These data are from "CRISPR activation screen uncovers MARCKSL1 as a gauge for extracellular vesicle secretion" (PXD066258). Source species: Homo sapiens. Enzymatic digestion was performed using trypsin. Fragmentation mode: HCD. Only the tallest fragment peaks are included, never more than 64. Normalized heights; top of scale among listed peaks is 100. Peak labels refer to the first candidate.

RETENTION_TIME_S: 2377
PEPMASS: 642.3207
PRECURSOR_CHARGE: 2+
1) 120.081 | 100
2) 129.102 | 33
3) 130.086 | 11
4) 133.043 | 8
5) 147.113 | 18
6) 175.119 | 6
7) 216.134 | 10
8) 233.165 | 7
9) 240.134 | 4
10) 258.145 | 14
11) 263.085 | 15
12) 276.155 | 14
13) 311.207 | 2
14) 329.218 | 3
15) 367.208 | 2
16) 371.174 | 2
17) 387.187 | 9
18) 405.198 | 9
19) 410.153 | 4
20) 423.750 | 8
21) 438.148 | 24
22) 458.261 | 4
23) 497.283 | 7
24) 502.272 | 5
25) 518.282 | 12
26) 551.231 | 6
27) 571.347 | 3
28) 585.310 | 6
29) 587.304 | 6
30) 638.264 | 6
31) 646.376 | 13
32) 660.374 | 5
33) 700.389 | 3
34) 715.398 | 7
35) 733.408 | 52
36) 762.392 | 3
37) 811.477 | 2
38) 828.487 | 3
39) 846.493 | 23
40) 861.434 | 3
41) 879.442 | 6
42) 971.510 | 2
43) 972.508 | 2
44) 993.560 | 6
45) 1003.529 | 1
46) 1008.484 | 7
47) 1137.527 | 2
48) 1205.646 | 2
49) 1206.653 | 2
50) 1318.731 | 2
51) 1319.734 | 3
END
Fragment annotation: y1 +K 147.11 | y2 +E 276.16 | y3 +E 405.20 | y4 +I 518.28 | y5 +K 646.38 | y6 +S 733.41 | y6(2+) 367.21 | y7 +L 846.49 | y7(2+) 423.75 | y8 +F 993.56 | y8(2+) 497.28 | b3 +C(+39.99)FF 438.15 | b4 +L 551.23 | b5 +S 638.26 | b7 +KI 879.44 | b8 +E 1008.48 | b9 +E 1137.53 | y1-H2O 129.10 | y1-NH3 130.09 | y2-H2O 258.15 | y3-H2O 387.19 | y6-H2O 715.40 | y7-H2O 828.49 | b7-H2O 861.43 | a2 263.09 | a3 410.15 | SK internal 216.13 | LSK-H2O internal 311.21 | LSK internal 329.22 | SKIE internal 458.26 | F immonium 120.08
Sequences that fit: {"C(+39.99)FFLSKIEEK": "moderate"}
Neutral mass: 1282.627 Da